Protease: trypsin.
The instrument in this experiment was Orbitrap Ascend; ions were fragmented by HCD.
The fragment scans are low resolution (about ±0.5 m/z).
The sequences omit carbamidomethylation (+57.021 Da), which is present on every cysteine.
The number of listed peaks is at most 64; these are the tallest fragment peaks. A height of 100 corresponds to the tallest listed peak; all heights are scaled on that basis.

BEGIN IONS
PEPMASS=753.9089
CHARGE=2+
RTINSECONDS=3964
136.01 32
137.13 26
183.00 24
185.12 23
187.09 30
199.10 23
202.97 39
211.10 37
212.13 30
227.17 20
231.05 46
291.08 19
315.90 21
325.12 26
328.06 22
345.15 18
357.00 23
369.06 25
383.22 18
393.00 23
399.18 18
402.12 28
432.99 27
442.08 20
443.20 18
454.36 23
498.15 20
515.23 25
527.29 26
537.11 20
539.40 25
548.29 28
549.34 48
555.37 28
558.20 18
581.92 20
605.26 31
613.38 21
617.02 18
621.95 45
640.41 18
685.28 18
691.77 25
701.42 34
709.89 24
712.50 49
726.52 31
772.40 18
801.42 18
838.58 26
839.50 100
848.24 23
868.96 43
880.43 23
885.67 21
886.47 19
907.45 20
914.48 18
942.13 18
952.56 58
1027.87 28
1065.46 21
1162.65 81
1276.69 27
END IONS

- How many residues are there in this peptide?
  The peptide has 13 residues.

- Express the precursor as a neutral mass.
  The expression (m/z − 1.00728) × 2 evaluates to 1505.803 Da.

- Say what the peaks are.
  498.15 → y4
613.38 → y5
726.52 → y6
839.50 → y7
952.56 → y8
1162.65 → y10
581.92 → y10²⁺
1276.69 → y11
231.05 → b2
345.15 → b3
442.08 → b4
555.37 → b5
328.06 → b3-NH3
527.29 → a5
640.41 → a6

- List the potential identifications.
  TENPLILIDEVDK[+8.0142]
ID confidence: confident

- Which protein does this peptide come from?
  Lon protease homolog, mitochondrial (LONP1, P36776), residues 582 to 594.

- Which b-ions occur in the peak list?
  b2, b3, b4 and b5.

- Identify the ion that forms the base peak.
  The peak at m/z 839.50 comes from y7, that is, the last 7 residues (LIDEVDK), charge 1+.